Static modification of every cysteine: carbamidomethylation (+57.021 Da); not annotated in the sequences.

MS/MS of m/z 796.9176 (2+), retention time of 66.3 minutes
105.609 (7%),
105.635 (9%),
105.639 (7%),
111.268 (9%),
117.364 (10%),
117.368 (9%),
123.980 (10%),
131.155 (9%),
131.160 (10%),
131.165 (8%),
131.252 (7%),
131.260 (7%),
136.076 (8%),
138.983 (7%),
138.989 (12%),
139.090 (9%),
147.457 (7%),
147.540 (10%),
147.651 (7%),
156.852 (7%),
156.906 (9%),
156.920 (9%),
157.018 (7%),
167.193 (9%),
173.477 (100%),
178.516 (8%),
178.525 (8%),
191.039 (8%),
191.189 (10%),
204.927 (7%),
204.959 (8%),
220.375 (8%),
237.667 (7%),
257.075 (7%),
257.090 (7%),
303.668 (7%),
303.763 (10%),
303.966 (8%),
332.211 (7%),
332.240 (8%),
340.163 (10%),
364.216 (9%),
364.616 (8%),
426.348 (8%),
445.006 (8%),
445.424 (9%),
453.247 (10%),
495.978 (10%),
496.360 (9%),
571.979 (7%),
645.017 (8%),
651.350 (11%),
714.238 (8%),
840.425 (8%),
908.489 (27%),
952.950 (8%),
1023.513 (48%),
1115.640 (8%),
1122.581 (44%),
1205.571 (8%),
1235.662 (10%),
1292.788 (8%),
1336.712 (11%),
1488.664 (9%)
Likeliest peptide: AGQTLVDGTVAYELR, probable
Mods: none
Molecular formula: C69H113N19O24
Monoisotopic mass: 1591.8206 Da
Precursor error: +0.0 ppm
Protein match: Flagellar hook-associated protein 1 (DVU_0519, Q72EQ0)
Location: 233-247
Species: Nitratidesulfovibrio vulgaris
Order not fixed by the main ion series: A1-Q3, G8-V10, A11-R15
Marked peaks: {"136.076": "immonium Y", "340.163": "b4-H2O", "453.247": "b5-H2O", "651.350": "y5", "908.489": "y8", "1023.513": "y9", "1122.581": "y10", "1235.662": "y11", "1336.712": "y12"}

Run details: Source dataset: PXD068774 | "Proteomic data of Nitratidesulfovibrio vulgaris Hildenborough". The sample material stems from Nitratidesulfovibrio vulgaris str. Hildenborough. Sample conditions: strain: Hildenborough DSM 644; material: whole cell pellet; treatment: no sulfamethoxazole; dose: 0 µM; medium: hydrogen, acetate, sulfate; time: day 31, late stationary phase; extract: tryptic digest of crude extract. The proteins underwent trypsin digestion. Fragmentation: HCD; instrument: Orbitrap Fusion.